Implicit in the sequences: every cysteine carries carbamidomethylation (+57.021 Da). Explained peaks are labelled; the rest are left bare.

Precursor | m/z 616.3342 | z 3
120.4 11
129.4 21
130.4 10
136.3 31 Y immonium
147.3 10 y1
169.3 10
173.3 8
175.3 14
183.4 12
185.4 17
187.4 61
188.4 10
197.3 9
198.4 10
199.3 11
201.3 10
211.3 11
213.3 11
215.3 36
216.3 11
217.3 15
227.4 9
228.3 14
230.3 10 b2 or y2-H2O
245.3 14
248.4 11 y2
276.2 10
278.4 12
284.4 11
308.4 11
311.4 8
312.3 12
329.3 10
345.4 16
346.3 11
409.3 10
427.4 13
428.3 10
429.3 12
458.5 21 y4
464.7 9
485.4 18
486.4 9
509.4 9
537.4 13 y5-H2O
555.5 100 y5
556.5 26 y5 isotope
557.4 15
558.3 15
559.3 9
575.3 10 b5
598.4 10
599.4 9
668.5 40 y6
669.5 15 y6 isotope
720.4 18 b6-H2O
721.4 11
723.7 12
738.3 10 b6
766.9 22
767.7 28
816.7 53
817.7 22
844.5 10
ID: QTTDEYINTILPPLTK
Estimated probability: 99%
Error: +4.5 ppm
Bonds covered: 7 of 15
Source protein: Inducible lysine decarboxylase (cadA, P0A9H4)
Protein positions: 119-134
Protein's organism: Escherichia coli

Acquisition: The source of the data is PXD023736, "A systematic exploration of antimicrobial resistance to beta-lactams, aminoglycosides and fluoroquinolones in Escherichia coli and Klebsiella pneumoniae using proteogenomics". Biological source: Escherichia coli. Recorded for this sample: material: cell pellet; medium: Mueller-Hinton II broth; time: overnight culture. Cleaved with trypsin. The measurements used Orbitrap Fusion Lumos as the mass spectrometer and HCD for fragmentation. Expect fragment mass errors of up to 0.5 m/z.